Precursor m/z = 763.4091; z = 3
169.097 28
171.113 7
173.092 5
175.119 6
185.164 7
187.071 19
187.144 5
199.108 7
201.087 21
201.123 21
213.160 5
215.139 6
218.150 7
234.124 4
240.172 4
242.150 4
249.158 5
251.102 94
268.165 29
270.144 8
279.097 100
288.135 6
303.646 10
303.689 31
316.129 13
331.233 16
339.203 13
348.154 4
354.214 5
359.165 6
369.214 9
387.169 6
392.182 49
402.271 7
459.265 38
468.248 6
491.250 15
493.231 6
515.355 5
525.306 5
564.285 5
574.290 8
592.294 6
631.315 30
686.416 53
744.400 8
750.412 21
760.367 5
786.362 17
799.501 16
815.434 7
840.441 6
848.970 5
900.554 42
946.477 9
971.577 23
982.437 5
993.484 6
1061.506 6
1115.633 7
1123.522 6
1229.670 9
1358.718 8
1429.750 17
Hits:
* DYIVTPAVAENGSATLGNLALAK 0.99
Modifications: none; Formula: C101H166N26O34; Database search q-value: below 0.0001; Organism: Streptococcus mutans; Neutral mass: 2287.205 Da; Residues the ladder does not order: D1-Y2, P6-V8, G12-S13, G17-N18, A22-K23
Assignments: PA internal (169.097); AV internal (171.113); AT internal (173.092); IV-CO internal (185.164); TL-CO internal (187.144); TP internal (199.108); AE internal (201.087); y2-NH3 (201.123); IV internal (213.160); TL internal (215.139); y2 (218.150); AVA internal (242.150); a2 (251.102); PAV internal (268.165); TPA internal (270.144); b2 (279.097); y3 (331.233); PAVA internal (339.203); VTPA internal (369.214); b3 (392.182); y4 (402.271); b4 (491.250); y5 (515.355); b5-H2O (574.290); b5 (592.294); y7 (686.416); y8 (799.501); y18-NH3^2 (840.441); y18^2 (848.970); y9 (900.554); y10 (971.577); y12 (1115.633); y13 (1229.670); y14 (1358.718); y15 (1429.750)

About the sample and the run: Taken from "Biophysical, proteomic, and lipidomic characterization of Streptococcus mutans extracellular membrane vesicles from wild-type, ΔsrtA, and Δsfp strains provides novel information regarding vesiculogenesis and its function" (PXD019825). The sample was taken from Streptococcus mutans serotype C. Sample details: material: cytoplasmic membrane; medium: Terleckyj defined medium; genotype: wild type. Peptides were produced with trypsin as the protease. The measurements were made on Q Exactive HF.